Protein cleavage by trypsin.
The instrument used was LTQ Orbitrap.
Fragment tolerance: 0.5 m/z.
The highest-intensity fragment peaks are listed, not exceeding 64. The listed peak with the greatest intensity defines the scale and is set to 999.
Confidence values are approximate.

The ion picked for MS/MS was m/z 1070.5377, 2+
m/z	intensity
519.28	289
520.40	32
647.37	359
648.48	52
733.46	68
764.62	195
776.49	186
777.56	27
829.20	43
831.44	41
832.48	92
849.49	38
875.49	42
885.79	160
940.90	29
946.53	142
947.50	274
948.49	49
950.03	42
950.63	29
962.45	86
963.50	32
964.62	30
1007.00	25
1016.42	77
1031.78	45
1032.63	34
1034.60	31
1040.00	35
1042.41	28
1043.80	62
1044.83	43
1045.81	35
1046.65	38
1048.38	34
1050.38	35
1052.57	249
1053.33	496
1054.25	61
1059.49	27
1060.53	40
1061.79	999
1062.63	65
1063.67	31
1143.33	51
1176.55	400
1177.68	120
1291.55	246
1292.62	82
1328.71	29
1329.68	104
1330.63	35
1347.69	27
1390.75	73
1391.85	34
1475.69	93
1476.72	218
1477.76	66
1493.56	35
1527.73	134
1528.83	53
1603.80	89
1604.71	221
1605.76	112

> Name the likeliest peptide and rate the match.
{"QIELEHVDITSVEKPSC(cam)R": "confident"}

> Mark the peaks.
ion	m/z
y4+	519.28
y4+ 13C	520.40
y5+	647.37
y5+ 13C	648.48
b6-NH3+	733.46
y13++	764.62
y6+	776.49
y6+ 13C	777.56
b7-H2O+	831.44
b7-NH3+	832.48
b7+	849.49
y7+	875.49
y15++	885.79
b8-H2O+	946.53
b8-NH3+	947.50
b8-NH3+ 13C	948.49
y16++	950.03
y8+	962.45
y8+ 13C	963.50
b9-H2O+	1059.49
b9-NH3+	1060.53
precursor-H2O++	1061.79
y10+	1176.55
y10+ 13C	1177.68
y11+	1291.55
y11+ 13C	1292.62
b12-NH3+	1347.69
y12+	1390.75
y12+ 13C	1391.85
b13-H2O+	1475.69
b13-NH3+	1476.72
b13-NH3+ 13C	1477.76
y13+	1527.73
y13+ 13C	1528.83
b14-H2O+	1603.80

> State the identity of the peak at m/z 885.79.
At m/z 885.79: y15++, corresponding to the last 15 residues (LEHVDITSVEKPSCR), charge 2+.

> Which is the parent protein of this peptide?
Kelch repeat-containing protein 3 (KEL3, Q08979), residues 62 to 79.